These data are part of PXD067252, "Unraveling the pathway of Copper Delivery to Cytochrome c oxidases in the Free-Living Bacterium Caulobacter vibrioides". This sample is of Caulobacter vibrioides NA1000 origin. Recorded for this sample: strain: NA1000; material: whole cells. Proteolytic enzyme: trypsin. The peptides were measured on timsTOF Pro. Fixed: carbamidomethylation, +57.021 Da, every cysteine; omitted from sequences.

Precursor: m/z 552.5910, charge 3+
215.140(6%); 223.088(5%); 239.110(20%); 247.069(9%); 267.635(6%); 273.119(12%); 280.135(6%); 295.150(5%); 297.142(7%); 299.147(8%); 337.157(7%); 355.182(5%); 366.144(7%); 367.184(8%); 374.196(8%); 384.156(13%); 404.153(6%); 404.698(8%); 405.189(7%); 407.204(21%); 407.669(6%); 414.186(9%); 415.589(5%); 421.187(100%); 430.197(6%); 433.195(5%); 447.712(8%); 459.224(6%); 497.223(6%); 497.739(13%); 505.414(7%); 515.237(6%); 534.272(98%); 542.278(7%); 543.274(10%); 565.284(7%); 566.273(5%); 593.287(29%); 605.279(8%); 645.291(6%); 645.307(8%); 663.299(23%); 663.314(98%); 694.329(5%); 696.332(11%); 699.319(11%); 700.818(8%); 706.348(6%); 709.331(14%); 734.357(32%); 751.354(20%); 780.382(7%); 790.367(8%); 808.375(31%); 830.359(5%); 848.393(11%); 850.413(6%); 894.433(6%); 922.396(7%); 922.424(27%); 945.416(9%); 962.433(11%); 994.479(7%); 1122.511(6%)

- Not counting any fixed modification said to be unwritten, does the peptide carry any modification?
  Yes, it has deamidation on Q11.

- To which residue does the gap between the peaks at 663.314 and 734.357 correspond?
  The observed gap, 71.043, agrees with the residue mass of alanine (A), 71.037.

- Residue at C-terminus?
  R, that is, arginine.

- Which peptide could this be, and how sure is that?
  1. THPAWTGGNAQ(deam)LMDR - confident, 99%

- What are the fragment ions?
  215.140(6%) unknown; 223.088(5%) unknown; 239.110(20%) b2; 247.069(9%) unknown; 267.635(6%) y4^2; 273.119(12%) y2-17; 280.135(6%) unknown; 295.150(5%) unknown; 297.142(7%) b5^2; 299.147(8%) unknown; 337.157(7%) unknown; 355.182(5%) unknown; 366.144(7%) unknown; 367.184(8%) unknown; 374.196(8%) unknown; 384.156(13%) unknown; 404.153(6%) y3-17; 404.698(8%) b8^2; 405.189(7%) unknown; 407.204(21%) b4; 407.669(6%) unknown; 414.186(9%) unknown; 415.589(5%) unknown; 421.187(100%) y3; 430.197(6%) unknown; 433.195(5%) unknown; 447.712(8%) unknown; 459.224(6%) unknown; 497.223(6%) b10^2; 497.739(13%) unknown; 505.414(7%) unknown; 515.237(6%) unknown; 534.272(98%) y4; 542.278(7%) unknown; 543.274(10%) unknown; 565.284(7%) unknown; 566.273(5%) unknown; 593.287(29%) b5; 605.279(8%) unknown; 645.291(6%) unknown; 645.307(8%) y5-18; 663.299(23%) unknown; 663.314(98%) y5; 694.329(5%) b6; 696.332(11%) unknown; 699.319(11%) unknown; 700.818(8%) y13-17^2; 706.348(6%) unknown; 709.331(14%) y13^2; 734.357(32%) y6; 751.354(20%) b7; 780.382(7%) a8; 790.367(8%) b8-18; 808.375(31%) b8; 830.359(5%) unknown; 848.393(11%) y7; 850.413(6%) unknown; 894.433(6%) unknown; 922.396(7%) unknown; 922.424(27%) b9; 945.416(9%) y9-17; 962.433(11%) y9; 994.479(7%) unknown; 1122.511(6%) b11

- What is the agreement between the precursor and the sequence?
  Referenced to the computed m/z of 552.5913, the error is -0.6 ppm.

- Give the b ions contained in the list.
  b2, b4, b5, b6, b7, b8, b9, b10 and b11.